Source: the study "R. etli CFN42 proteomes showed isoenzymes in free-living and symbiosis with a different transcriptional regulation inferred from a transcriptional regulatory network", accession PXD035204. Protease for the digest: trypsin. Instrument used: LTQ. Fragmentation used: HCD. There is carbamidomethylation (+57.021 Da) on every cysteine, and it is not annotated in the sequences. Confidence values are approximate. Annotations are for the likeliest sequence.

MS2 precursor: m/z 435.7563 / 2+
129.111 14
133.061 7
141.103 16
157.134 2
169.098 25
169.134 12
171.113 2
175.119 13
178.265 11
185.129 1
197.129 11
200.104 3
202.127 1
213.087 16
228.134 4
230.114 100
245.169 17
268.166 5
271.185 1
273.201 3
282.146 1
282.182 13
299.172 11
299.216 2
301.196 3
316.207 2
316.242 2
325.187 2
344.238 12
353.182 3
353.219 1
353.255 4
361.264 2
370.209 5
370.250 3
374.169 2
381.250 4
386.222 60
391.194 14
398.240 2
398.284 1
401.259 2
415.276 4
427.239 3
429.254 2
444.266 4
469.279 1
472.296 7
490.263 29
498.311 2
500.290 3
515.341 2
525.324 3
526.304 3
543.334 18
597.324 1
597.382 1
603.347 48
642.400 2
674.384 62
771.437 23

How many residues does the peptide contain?
Its length is 8 residues.

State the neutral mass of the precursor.
By the relation M = (m/z − 1.00728) × 2, M is 869.498 Da.

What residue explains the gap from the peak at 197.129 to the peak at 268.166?
The gap comes to 71.037. The residue that fits is alanine (A), residue mass 71.037.

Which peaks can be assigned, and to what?
y1 (175.119) | y3 (391.194) | y4 (490.263) | y5 (603.347) | y6 (674.384) | y7 (771.437) | y7^2 (386.222) | b2 (197.129) | b3 (268.166) | b4 (381.250) | y3-NH3 (374.169) | a2 (169.134) | a4 (353.255) | precursor-NH3^2 (427.239) | int PA-CO (141.103) | int AL-CO (157.134) | int PA (169.098) | int AL (185.129) | int PAL (282.182) | int PALVTD (597.324)

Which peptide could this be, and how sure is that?
VPALVTDR
Chance of being right: 99%